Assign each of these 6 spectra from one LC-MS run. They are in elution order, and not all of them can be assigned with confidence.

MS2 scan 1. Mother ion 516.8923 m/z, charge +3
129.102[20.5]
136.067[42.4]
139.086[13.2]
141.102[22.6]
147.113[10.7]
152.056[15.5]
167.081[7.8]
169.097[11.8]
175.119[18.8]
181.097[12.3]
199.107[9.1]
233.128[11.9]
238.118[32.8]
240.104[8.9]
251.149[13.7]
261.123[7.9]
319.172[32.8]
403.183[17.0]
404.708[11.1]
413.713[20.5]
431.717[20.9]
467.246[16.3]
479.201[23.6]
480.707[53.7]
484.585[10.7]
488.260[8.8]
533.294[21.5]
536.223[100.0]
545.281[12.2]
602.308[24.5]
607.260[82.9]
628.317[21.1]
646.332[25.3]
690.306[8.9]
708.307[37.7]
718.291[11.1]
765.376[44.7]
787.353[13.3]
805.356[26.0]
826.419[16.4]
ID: S(+79.97)PALHGTPTAGC(+57.02)GSR (confidence 0.99)
Mods: phosphorylation on S1 and carbamidomethylation on C12
Explained intensity: 56%
Cleavages seen: 7 of 14
Protein: Structure-specific endonuclease subunit SLX4 (SLX4, Q8IY92)
Organism: Homo sapiens
Peak annotations: 141.102 -> internal-PA-CO; 167.081 -> b_2-H3PO4; 169.097 -> internal-PA; 175.119 -> y_1; 181.097 -> internal-TP-H2O; 199.107 -> internal-TP; 238.118 -> b_3-H3PO4; 240.104 -> y_4++; 251.149 -> internal-LH; 319.172 -> y_3; 403.183 -> y_8++; 479.201 -> y_4; 488.260 -> b_5-H3PO4; 536.223 -> y_5; 545.281 -> b_6-H3PO4; 607.260 -> y_6; 646.332 -> b_7-H3PO4; 708.307 -> y_7; 787.353 -> y_8-H2O; 805.356 -> y_8

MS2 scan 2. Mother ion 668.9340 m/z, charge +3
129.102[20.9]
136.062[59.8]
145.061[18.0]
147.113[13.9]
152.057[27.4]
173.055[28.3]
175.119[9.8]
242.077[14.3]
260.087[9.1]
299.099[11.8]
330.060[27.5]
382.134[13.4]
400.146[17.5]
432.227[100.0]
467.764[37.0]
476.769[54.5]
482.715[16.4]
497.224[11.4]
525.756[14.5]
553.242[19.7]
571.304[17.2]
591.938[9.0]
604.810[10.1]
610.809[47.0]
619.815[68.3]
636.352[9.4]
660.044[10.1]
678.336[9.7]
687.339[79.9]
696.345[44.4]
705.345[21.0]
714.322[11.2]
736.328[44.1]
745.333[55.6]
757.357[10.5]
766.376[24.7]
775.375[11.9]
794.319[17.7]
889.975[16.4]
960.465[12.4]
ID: DGSGTPSRHS(+79.97)LSGSS(+79.97)PGMK (confidence 0.25); alternatively DGSGTPSRHS(+79.97)LS(+79.97)GSSPGMK (confidence 0.25); alternatively DGSGTPS(+79.97)RHSLS(+79.97)GSSPGMK (confidence 0.10); alternatively DGSGTPSRHS(+79.97)LSGS(+79.97)SPGMK (confidence 0.10)
Same sequence; the site is what is uncertain.
Peak annotations (best match): 129.102 -> y_1-H2O; 145.061 -> a_2; 147.113 -> y_1; 173.055 -> b_2; 242.077 -> b_3-H2O; 260.087 -> b_3; 299.099 -> b_4-H2O; 400.146 -> b_5-H2O; 432.227 -> y_4; 482.715 -> b_10-H3PO4++; 745.333 -> y_14-H3PO4++; 794.319 -> y_14++

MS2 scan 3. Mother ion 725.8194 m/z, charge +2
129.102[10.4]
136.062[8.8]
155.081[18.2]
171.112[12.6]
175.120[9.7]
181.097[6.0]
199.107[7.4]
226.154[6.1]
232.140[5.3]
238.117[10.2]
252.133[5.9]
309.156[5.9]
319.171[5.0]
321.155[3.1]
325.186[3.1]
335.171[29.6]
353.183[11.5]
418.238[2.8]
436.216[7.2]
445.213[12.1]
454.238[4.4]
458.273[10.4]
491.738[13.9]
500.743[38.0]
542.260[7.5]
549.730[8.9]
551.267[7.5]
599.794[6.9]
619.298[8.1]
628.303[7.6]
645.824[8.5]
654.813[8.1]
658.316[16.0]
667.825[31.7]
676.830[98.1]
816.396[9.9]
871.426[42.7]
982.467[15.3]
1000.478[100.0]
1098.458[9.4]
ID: PGPTPSGTNVGS(+79.97)SGR (confidence 0.85); alternatively PGPTPSGTNVGSS(+79.97)GR (confidence 0.10)
Same sequence; the site is what is uncertain.
Mods: phosphorylation on S12
Explained intensity: 68%
Cleavages seen: 6 of 14
Protein: Protein transport protein Sec61 subunit beta (SEC61B, P60468)
Organism: Homo sapiens
Peak annotations (best match): 155.081 -> b_2; 171.112 -> internal-PT-CO; 175.120 -> y_1; 181.097 -> internal-PT-H2O; 199.107 -> internal-PT; 232.140 -> y_2; 252.133 -> b_3; 319.171 -> y_3; 325.186 -> a_4; 335.171 -> b_4-H2O; 353.183 -> b_4; 445.213 -> y_5-H3PO4; 500.743 -> y_11-H3PO4++; 549.730 -> y_11++; 551.267 -> y_12-H3PO4++; 599.794 -> y_13-H3PO4++; 628.303 -> y_14-H3PO4++; 658.316 -> y_7-H3PO4; 676.830 -> p-H3PO4++; 816.396 -> y_9-H3PO4; 1000.478 -> y_11-H3PO4; 1098.458 -> y_11

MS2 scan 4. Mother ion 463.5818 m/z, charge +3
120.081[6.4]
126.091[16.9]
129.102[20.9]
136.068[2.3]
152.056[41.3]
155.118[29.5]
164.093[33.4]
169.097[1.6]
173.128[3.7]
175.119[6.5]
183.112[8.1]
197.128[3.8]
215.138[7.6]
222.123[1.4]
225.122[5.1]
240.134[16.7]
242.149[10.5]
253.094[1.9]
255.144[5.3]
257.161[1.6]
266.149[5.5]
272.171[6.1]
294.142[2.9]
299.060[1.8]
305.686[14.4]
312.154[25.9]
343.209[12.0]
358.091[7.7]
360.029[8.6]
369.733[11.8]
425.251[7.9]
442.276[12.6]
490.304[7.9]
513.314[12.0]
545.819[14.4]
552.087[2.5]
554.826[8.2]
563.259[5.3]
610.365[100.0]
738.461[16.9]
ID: S(+79.97)LEIQKPAVAPR (confidence 0.99)
Mods: phosphorylation on S1
Explained intensity: 56%
Cleavages seen: 9 of 11
Protein: Protein PRRC2A (PRRC2A, P48634)
Organism: Homo sapiens
Peak annotations: 169.097 -> internal-PA; 175.119 -> y_1; 183.112 -> b_2-H3PO4; 242.149 -> internal-IQ; 253.094 -> a_2; 255.144 -> y_2-NH3; 257.161 -> y_5++; 272.171 -> y_2; 305.686 -> y_6++; 312.154 -> b_3-H3PO4; 343.209 -> y_3; 369.733 -> y_7++; 425.251 -> y_4-NH3; 442.276 -> y_4; 490.304 -> y_9++; 513.314 -> y_5; 545.819 -> y_10-H2O++; 554.826 -> y_10++; 610.365 -> y_6; 738.461 -> y_7

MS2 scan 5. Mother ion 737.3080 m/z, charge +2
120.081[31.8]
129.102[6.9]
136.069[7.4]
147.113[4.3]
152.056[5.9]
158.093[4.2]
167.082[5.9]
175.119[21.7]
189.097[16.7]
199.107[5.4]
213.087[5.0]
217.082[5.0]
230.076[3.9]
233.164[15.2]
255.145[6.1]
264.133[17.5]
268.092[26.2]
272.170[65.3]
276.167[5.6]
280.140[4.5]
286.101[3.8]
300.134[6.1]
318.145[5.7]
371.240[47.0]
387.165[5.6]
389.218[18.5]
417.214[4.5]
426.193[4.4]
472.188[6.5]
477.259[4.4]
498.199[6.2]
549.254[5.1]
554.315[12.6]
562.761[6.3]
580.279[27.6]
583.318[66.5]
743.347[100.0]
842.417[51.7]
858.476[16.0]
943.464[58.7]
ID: DTS(+79.97)FTVC(+57.02)PDVPR (confidence 0.98)
Mods: phosphorylation on S3 and carbamidomethylation on C7
Explained intensity: 69%
Cleavages seen: 8 of 11
Protein: M-phase inducer phosphatase 3 (CDC25C, P30307)
Organism: Homo sapiens
Peak annotations: 120.081 -> F immonium; 158.093 -> y_1-NH3; 175.119 -> y_1; 213.087 -> internal-PD; 217.082 -> b_2; 255.145 -> y_2-NH3; 272.170 -> y_2; 286.101 -> b_3-H3PO4; 371.240 -> y_3; 472.188 -> internal-VC(+57.02)PD; 580.279 -> y_10-H3PO4++; 583.318 -> y_5; 743.347 -> y_6; 842.417 -> y_7; 943.464 -> y_8

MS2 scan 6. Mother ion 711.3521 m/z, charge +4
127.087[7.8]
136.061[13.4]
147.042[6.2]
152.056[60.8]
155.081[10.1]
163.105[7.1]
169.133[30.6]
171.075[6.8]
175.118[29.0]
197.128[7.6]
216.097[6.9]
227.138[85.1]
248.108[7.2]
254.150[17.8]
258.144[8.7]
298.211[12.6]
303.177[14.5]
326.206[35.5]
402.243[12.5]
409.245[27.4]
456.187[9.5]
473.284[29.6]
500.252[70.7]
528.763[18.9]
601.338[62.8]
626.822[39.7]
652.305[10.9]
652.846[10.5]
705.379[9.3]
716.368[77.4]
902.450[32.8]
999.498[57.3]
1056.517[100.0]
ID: (+42.01)-ALVTVSRS(+79.97)PPGSGASTPVGPWDQAVQR (confidence 0.65); alternatively (+42.01)-ALVT(+79.97)VSRSPPGSGASTPVGPWDQAVQR (confidence 0.10); alternatively (+42.01)-ALVTVS(+79.97)RSPPGSGASTPVGPWDQAVQR (confidence 0.10)
Same sequence; the site is what is uncertain.
Protein: Protein phosphatase Slingshot homolog 3 (SSH3, Q8TE77)
Organism: Homo sapiens
Peak annotations (best match): 127.087 -> internal-PG-CO; 155.081 -> internal-PG; 169.133 -> internal-PV-CO; 175.118 -> y_1; 197.128 -> internal-PV; 216.097 -> internal-SGA; 227.138 -> b_2; 254.150 -> internal-PVG; 298.211 -> a_3; 303.177 -> y_2; 326.206 -> b_3; 402.243 -> y_3; 409.245 -> b_4-H2O; 456.187 -> internal-GPWD; 473.284 -> y_4; 500.252 -> y_8++; 528.763 -> y_9++; 601.338 -> y_5; 626.822 -> y_11++; 652.305 -> internal-PVGPWD; 652.846 -> b_14-H3PO4++; 716.368 -> y_6; 902.450 -> y_7; 999.498 -> y_8; 1056.517 -> y_9

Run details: Taxonomy: Homo sapiens. Recorded for this sample: material: cancer cell line. Digestion protease: trypsin. Source instrument: Q Exactive Plus.